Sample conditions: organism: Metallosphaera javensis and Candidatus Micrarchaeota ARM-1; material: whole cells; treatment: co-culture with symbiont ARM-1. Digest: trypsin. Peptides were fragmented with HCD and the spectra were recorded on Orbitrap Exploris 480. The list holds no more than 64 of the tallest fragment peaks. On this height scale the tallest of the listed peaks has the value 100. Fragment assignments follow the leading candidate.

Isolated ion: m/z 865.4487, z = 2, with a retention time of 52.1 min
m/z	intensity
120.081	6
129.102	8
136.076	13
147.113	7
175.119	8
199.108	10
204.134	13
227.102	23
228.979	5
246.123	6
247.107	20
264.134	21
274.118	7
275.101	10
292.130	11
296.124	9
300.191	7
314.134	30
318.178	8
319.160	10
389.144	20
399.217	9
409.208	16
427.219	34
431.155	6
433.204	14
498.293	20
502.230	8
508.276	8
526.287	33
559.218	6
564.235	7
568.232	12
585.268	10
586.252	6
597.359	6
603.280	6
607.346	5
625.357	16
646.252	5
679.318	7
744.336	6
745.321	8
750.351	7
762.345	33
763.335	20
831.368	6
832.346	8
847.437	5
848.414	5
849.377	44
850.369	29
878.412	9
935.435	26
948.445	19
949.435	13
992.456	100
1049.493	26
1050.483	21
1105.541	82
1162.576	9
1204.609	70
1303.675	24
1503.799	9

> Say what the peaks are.
175.119 is y1 +R | 679.318 is y7 | 750.351 is y8 +A | 878.412 is y10 +GA | 935.435 is y11 +G | 992.456 is y12 +G | 1105.541 is y13 +L | 1204.609 is y14 +V | 1303.675 is y15 +V | 1503.799 is y17 +SL | 227.102 is b2 +PE | 314.134 is b3 +S | 427.219 is b4 +L | 526.287 is b5 +V | 625.357 is b6 +V | 296.124 is b3-H2O | 409.208 is b4-H2O | 508.276 is b5-H2O | 607.346 is b6-H2O | 199.108 is a2 | 498.293 is a5 | 597.359 is a6 | 300.191 is internal SLV

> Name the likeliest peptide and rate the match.
PESLVVLGGGAAGMSAASR
Chance of being right: 0.99

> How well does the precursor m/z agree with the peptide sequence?
The error is 0.0 ppm relative to the theoretical m/z of 865.4487.